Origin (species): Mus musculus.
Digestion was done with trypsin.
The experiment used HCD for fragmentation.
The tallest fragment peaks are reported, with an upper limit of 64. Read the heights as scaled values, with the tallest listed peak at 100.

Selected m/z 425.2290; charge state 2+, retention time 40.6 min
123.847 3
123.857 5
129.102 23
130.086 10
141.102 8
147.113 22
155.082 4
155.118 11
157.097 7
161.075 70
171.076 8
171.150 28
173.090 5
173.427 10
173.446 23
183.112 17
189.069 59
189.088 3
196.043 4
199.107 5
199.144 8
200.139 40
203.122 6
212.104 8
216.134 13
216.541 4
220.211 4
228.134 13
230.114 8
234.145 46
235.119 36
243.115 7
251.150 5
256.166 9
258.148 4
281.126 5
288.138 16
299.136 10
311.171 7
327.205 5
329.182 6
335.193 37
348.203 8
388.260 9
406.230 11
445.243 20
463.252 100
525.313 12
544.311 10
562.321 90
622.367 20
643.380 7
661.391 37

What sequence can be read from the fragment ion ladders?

Precursor: m/z 425.2290; charge: 2+; neutral mass: 848.443 Da.

The y series is read from the C-terminus and starts from water plus a proton (19.018):
y1 147.113: +128.095 = K
y2 234.145: +87.032 = S
y3 335.193: +101.048 = T
y4 406.230: +71.037 = A
y5 463.252: +57.022 = G
y6 562.321: +99.069 = V
y7 661.391: +99.070 = V
The whole peptide (MH+) lies 188.06 above the last y ion, matching a gap (could be G + M, or S + T, in either order)

The b ions, taken from the N-terminus, build up from a proton (1.007):
b2 189.069: +188.062 = a gap (could be G + M, or S + T, in either order)
b3 288.138: +99.069 = V

These steps get as far as [188.062]VVGATSK, leaving the gaps open.

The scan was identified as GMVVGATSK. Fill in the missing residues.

GM weighs 188.062, for the gap of 188.062.
The whole peptide comes to 848.443 Da, against 848.443 measured.

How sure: high
Labelled peaks: 463.252 is y5+, 562.321 is y6+, 161.075 is a2+, 189.069 is b2+, 234.145 is y2+, 661.391 is y7+, 335.193 is y3+, 171.150 is int(VV-CO), 129.102 is y1-H2O+, 147.113 is y1+, 445.243 is y5-H2O+, 288.138 is b3+, 216.134 is y2-H2O+, 228.134 is int(VGA), 406.230 is y4+, 130.086 is y1-NH3+, 544.311 is y6-H2O+, 256.166 is int(VVG), 212.104 is int(GAT-H2O), 230.114 is int(GAT), 199.144 is int(VV), 171.076 is int(TS-H2O), 643.380 is y7-H2O+, 157.097 is int(VG), 329.182 is int(VGAT), 327.205 is int(VVGA), 189.088 is int(TS)